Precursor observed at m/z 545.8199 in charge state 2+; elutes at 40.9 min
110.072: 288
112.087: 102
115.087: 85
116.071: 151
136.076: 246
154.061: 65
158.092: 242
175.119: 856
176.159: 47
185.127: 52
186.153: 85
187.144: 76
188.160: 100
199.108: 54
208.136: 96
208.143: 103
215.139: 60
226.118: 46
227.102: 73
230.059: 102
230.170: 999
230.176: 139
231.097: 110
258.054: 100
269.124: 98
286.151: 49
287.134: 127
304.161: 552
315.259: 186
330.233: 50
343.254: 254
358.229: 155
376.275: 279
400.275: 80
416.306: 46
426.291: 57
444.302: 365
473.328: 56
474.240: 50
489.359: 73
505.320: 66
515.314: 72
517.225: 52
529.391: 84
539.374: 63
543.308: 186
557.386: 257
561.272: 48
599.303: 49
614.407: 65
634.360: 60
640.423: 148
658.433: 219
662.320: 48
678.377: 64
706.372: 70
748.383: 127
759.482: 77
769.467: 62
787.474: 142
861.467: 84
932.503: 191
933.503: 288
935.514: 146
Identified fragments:
imm(R-NH3) 112.087
y1-NH3 158.092
y1 175.119
int(TL-CO) 187.144
int(TL) 215.139
cleaved tag 230.170
int(TE) 231.097
y2-H2O 286.151
y2-NH3 287.134
y2 304.161
a1 315.259
b1 343.254
a2 416.306
b2-H2O 426.291
b2 444.302
y4-NH3 517.225
a3 529.391
b3-H2O 539.374
b3 557.386
b4-H2O 640.423
b4 658.433
y6 748.383
a5 759.482
b5-H2O 769.467
b5 787.474
Peptide candidates: {"[+229.1629]-LTLTEER": 0.99}
Modified residues: a TMT 6/10/11-plex tag on the N-terminus | Formula: C44[13C]4H84N11[15N]O16 | Mass error: +1.8 ppm | Explained intensity: 56% | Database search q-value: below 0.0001 | Order taken from the database: none

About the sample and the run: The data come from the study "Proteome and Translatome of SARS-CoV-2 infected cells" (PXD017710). The sample is from Homo sapiens. Sample conditions: run type: fraction series; material: cells; fraction: 3. The peptides result from digestion with trypsin. Instrument used: Q Exactive HF. Fragmentation used: HCD.